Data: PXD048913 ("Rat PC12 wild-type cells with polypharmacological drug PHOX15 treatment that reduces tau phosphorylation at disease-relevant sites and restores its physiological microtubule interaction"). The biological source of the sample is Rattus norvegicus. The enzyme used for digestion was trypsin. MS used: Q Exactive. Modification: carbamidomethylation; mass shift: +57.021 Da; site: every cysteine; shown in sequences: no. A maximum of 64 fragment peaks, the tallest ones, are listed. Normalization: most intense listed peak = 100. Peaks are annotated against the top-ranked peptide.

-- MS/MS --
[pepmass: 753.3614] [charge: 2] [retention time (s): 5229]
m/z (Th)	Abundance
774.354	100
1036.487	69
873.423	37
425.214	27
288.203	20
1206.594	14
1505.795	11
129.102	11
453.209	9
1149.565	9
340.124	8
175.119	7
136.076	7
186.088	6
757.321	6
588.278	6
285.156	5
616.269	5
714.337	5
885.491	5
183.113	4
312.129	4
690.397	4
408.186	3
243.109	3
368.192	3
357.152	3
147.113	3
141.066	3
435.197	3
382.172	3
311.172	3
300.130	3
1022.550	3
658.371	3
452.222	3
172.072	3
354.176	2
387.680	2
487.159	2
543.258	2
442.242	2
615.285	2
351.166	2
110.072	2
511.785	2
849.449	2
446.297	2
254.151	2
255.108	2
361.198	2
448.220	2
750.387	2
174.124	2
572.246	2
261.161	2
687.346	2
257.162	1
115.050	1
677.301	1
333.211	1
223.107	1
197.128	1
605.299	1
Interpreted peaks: y6 = 774.35; y8 = 1036.49; y7 = 873.42; y2 = 288.20; y10 = 1206.59; b6-NH3 = 453.21; y9 = 1149.57; b5-NH3 = 340.12; y1 = 175.12; Y immonium = 136.08; b3 = 186.09; int(NGL) = 285.16; b7-NH3 = 616.27; int(GAN) = 243.11; b5 = 357.15; int(VPN) = 311.17; b4 = 300.13; b6-H2O = 452.22; int(NG) = 172.07; int(PNCD) = 487.16; b7-H2O = 615.29; int(NGLY) = 448.22; b2 = 115.05; y5 = 677.30; int(VP) = 197.13
Assignment: GGANGLYVPNCDLR
Confidence in the match: 0.99
Modifications: only the fixed ones; Calculated mass: 1504.7093 Da; Precursor mass error: -0.7 ppm; Backbone bonds with an ion: 10 of 13; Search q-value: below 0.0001; Protein: Insulin-like growth factor-binding protein 6 (Igfbp6, P35572); Position in protein: 166-179; Taxon: Rattus norvegicus; Residues the ladder does not order: N10-D12